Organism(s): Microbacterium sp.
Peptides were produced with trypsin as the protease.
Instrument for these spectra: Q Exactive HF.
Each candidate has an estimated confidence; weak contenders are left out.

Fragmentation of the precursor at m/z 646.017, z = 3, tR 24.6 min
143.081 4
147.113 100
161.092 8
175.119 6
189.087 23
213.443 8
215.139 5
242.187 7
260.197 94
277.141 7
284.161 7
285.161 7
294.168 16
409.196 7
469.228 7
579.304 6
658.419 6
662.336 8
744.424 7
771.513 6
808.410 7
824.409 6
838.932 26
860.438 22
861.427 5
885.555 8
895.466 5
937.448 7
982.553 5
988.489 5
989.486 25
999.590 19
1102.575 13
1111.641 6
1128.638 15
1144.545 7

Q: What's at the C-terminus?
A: The residue is lysine (K).

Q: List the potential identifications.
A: HRDLGTQENNIRLELK, 99%

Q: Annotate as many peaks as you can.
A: 147.113 [y1 +K]; 260.197 [y2 +L]; 658.419 [y5 +RLE]; 771.513 [y6 +I]; 885.555 [y7 +N]; 999.590 [y8 +N]; 1128.638 [y9 +E]; 294.168 [b2 +HR]; 409.196 [b3 +D]; 579.304 [b5 +LG]; 808.410 [b7 +TQ]; 937.448 [b8 +E]; 469.228 [b8^2+]; 838.932 [b14^2+]; 895.466 [b15^2+ +L]; 242.187 [y2-18]; 982.553 [y8-17]; 277.141 [b2-17]; 662.336 [b6-18]